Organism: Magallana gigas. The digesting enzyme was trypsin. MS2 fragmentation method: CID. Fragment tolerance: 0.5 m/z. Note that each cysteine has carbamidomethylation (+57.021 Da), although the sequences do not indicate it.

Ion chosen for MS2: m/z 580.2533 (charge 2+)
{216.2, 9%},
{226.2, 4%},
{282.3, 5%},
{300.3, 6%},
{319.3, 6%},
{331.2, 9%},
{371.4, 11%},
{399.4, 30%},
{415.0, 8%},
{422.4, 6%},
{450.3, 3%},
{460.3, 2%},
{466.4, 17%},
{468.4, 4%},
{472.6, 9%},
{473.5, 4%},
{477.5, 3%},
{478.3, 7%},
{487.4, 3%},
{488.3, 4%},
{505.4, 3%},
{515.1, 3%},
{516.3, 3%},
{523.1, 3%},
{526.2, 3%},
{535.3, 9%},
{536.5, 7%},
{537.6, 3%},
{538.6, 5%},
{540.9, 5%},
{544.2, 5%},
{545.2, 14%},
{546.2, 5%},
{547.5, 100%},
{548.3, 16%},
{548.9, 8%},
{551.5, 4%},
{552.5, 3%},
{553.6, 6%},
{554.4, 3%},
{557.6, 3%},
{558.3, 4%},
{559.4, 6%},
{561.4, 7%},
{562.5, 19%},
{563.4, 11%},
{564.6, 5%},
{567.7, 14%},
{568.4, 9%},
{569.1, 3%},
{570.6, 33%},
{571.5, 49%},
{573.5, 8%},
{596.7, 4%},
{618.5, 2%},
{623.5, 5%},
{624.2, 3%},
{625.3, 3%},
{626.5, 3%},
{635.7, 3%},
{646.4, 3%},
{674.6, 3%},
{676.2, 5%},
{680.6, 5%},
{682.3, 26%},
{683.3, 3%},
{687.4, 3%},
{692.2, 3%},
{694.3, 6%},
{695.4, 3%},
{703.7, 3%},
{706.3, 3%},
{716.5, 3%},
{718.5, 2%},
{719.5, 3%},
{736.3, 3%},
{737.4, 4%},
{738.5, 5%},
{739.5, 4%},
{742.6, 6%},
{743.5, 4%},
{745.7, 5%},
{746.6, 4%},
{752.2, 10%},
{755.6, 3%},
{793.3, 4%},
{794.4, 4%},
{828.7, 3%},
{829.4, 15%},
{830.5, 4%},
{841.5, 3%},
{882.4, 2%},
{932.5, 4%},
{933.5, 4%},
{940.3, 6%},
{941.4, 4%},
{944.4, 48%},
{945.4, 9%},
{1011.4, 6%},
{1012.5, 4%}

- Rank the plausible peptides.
  SQDFTDFGSR (confidence 0.99)

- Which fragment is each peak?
  216.2: b2 | 319.3: y3 | 331.2: b3 | 450.3: a4 | 460.3: b4-H2O | 466.4: y4 | 478.3: b4 | 561.4: b5-H2O | 571.5: precursor-H2O^2 | 682.3: y6 | 683.3: y6 13C | 694.3: b6 | 695.4: b6 13C | 829.4: y7 | 830.5: y7 13C | 841.5: b7 | 944.4: y8 | 945.4: y8 13C